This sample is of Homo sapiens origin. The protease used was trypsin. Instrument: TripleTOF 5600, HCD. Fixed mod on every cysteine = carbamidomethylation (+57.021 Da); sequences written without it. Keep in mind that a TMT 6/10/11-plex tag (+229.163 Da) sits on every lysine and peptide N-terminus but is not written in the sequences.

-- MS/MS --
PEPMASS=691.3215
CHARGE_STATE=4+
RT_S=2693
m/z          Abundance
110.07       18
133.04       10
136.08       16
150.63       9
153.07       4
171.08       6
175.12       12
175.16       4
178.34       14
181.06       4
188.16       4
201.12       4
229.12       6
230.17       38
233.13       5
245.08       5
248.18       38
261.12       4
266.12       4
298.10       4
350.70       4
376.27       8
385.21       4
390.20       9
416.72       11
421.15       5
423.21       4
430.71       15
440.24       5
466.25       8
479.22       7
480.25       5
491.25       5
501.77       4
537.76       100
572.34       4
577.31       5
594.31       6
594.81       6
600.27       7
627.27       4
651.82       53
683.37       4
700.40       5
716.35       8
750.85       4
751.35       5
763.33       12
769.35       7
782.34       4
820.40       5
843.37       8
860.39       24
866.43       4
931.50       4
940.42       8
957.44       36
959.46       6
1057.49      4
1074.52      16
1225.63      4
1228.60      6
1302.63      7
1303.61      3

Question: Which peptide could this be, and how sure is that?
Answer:
  RGEQCVDIDECTIPPYCHQR: 0.99

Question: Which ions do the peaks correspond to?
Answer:
110.07  imm(H)
133.04  imm(C(cam))
136.08  imm(Y)
175.12  y1
201.12  internal DI-CO
229.12  internal DI
230.17  cleaved tag
233.13  internal PY-CO
245.08  internal DE
261.12  internal PY
266.12  internal HQ
298.10  internal CH
350.70  b4^2+
421.15  internal PYC
423.21  y3-NH3
440.24  y3
479.22  y7^2+
480.25  b6^2+
537.76  b7^2+
572.34  b3
594.31  b8^2+
594.81  b8^2+ isotope
600.27  y4
651.82  b9^2+
683.37  b4-NH3
700.40  b4
716.35  b10^2+
763.33  y5
860.39  y6
940.42  y7-NH3
957.44  y7
1057.49  b7-NH3
1074.52  b7
1302.63  b9

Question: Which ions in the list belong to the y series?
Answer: y1, y3, y4, y5, y6 and y7.

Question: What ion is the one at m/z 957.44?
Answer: The annotation at m/z 957.44 is y7, which stands for the last 7 residues (PPYCHQR), charge 1+.

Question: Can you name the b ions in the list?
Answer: b3, b4, b6, b7, b8, b9 and b10.